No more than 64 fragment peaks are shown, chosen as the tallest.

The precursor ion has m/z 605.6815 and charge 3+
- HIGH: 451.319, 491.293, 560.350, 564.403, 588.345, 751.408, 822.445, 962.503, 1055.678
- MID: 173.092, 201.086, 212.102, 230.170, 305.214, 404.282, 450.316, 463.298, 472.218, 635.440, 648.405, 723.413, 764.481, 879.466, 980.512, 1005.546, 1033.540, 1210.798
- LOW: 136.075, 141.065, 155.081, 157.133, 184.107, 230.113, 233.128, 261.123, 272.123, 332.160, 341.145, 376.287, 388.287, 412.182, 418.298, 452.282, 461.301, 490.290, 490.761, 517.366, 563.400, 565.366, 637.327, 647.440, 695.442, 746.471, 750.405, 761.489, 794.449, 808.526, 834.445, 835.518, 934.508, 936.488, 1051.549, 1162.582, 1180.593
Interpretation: (+304.21)-WPYAGTAEAIK(+304.21) 99%
Modified residues: a TMTpro tag on the N-terminus and a TMTpro tag on K11
Chemical formula: C73[13C]14H133N15[15N]4O22
Calculated monoisotopic mass: 1814.0224 Da
Explained intensity: 77%
Backbone bonds with an ion: 10 of 10
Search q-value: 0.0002
Neutral mass: 1814.023 Da
Residues the ladder does not order: none
Identified fragments: y1 = 451.319; y2 = 564.403; y3 = 635.440; y4 = 764.481; y5 = 835.518; b1 = 491.293; b2 = 588.345; b3 = 751.408; b4 = 822.445; b5 = 879.466; b6 = 980.512; b7 = 1051.549; b8 = 1180.593; y4-H2O = 746.471; b6-H2O = 962.503; b7-H2O = 1033.540; b8-H2O = 1162.582; a1 = 463.298; a2 = 560.350; a3 = 723.413; a4 = 794.449; internal-TA-H2O = 155.081; internal-TA = 173.092; internal-AE = 201.086; internal-AGT-H2O = 212.102; internal-AGT = 230.113; internal-PY-CO = 233.128; internal-PY = 261.123; internal-AEA = 272.123; internal-PYA = 332.160; imm(Y) = 136.075; whole tag = 305.214

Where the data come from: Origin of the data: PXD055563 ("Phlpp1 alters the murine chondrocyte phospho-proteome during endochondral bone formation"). The sample material stems from Mus musculus. Recorded for this sample: material: chondrocytes; extract: total protein (unenriched); fraction: 01. The protease used was trypsin. Analysis was carried out on Orbitrap Fusion Lumos.